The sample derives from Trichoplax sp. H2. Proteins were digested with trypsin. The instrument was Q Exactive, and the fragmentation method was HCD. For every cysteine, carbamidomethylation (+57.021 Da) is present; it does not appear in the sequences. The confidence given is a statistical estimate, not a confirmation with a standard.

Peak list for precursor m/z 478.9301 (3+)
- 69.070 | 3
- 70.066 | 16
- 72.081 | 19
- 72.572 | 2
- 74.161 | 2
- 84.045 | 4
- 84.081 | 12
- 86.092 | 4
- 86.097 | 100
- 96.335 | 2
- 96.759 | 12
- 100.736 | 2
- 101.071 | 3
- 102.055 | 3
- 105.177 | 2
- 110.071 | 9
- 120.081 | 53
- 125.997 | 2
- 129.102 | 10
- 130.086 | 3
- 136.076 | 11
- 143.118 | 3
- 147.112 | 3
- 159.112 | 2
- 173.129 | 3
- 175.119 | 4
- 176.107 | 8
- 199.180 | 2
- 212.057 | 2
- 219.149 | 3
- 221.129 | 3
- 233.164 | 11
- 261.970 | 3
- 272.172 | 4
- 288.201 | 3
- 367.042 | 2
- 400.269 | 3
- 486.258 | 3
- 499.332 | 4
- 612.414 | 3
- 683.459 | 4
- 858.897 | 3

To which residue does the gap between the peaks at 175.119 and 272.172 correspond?
Gap 97.053: proline (P), residue mass 97.053.

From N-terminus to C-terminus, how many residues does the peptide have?
A total of 12 residues.

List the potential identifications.
FTECTLAIVKPR
Confidence: very strong, 99%
Could also be: n/a

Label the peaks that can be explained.
* 86.097 = immonium L/I
* 120.081 = immonium F
* 72.081 = immonium V
* 70.066 = immonium P
* 84.081 = immonium K-NH3
* 84.045 = immonium E-H2O
* 272.172 = y2
* 499.332 = y4
* 175.119 = y1
* 683.459 = y6
* 221.129 = a2
* 400.269 = y3
* 612.414 = y5
* 102.055 = immonium E